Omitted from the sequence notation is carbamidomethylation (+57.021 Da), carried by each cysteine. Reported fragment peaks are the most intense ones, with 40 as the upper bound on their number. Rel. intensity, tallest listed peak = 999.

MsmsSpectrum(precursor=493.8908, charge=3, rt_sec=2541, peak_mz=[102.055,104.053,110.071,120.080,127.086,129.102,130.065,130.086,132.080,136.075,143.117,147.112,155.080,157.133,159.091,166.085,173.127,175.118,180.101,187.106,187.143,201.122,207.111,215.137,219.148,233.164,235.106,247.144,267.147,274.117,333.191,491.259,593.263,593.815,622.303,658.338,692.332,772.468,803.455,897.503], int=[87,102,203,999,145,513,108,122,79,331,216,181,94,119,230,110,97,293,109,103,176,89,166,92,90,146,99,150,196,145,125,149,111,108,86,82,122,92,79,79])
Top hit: DWKPESDMGTWK
Confidence: 0.90
Calculated monoisotopic mass: 1478.6500 Da | Error: +0.4 ppm | Share of listed intensity explained: 26% | Cleavages seen: 4 of 11 | Protein match: Calreticulin (PHATRDRAFT_41172, B7GDH4) | Location: 41-52 | Measured neutral mass: 1478.651 Da | Residues whose order the peaks leave open: D1-D7, G9-T10
Peak identities: 102.06 = E immonium, 104.05 = M immonium, 129.10 = y1-H2O, 130.09 = y1-NH3, 147.11 = y1, 159.09 = W immonium, 274.12 = a2, 333.19 = y2, 491.26 = y4, 622.30 = y5

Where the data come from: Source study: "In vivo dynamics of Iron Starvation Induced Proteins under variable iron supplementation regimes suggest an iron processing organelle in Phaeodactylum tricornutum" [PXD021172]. Sample source (organism): Phaeodactylum tricornutum. Recorded for this sample: material: cells. The proteins were cleaved with trypsin. Data acquired on Q Exactive Plus.